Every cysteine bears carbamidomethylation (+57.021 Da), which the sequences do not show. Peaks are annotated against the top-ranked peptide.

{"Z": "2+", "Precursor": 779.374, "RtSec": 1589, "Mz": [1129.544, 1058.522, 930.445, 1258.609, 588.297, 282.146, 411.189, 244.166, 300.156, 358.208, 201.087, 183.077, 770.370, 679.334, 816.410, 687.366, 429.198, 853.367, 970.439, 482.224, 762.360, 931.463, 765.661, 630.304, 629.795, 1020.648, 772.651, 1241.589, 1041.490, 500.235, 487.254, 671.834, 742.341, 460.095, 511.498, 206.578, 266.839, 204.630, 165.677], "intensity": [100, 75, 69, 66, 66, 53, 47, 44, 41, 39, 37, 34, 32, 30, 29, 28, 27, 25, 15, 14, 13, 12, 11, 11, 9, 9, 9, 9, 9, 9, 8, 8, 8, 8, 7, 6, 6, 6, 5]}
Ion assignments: y10 (1129.544) | y9 (1058.522) | y8 (930.445) | y11 (1258.609) | y5 (588.297) | b3-H2O (282.146) | b4-H2O (411.189) | y2 (244.166) | b3 (300.156) | y3 (358.208) | b2 (201.087) | b2-H2O (183.077) | prec-H2O++ (770.370) | y12++ (679.334) | y7 (816.410) | y6 (687.366) | b4 (429.198) | b8-H2O (853.367) | b9 (970.439) | b5-H2O (482.224) | y11++ (629.795) | y9-NH3 (1041.490) | b5 (500.235) | y4 (487.254) | b7 (742.341)
Match: [Acetyl]-SAVEAQNEVTENPK (99%)
Mods: acetylation on the N-terminus | Explained intensity: 88% | Bond coverage: 11 of 13 | Protein match: Leucine-rich repeat flightless-interacting protein 1 (LRRFIP1, Q32MZ4) | Taxon: Homo sapiens

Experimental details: The sample originates from Homo sapiens. The protein sample was treated with trypsin for digestion. Precursors were fragmented using HCD.